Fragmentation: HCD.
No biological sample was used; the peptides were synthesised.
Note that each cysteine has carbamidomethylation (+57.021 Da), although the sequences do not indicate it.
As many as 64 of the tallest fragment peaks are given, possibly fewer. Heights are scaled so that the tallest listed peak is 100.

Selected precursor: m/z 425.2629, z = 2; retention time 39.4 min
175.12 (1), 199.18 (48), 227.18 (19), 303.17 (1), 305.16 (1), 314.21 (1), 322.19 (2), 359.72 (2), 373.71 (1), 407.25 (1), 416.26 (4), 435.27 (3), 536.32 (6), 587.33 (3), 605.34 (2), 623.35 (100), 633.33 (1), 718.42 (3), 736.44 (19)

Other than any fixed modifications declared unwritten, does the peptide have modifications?
No modification to report.

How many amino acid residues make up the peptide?
7 amino acid residues.

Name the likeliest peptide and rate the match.
ILSTIFR (confident, 99%)

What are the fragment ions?
175.12 y1 | 199.18 a2 | 227.18 b2 | 303.17 y5-H2O²⁺ | 305.16 y2-NH3 | 314.21 b3 | 322.19 y2 | 359.72 y6-H2O²⁺ | 416.26 prec-H2O²⁺ | 435.27 y3 | 536.32 y4 | 605.34 y5-H2O | 623.35 y5 | 718.42 y6-H2O | 736.44 y6

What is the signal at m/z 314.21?
At m/z 314.21: b3, corresponding to the first 3 residues (ILS), charge 1+.

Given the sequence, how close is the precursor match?
The deviation from the calculated m/z of 425.2633 is -0.9 ppm.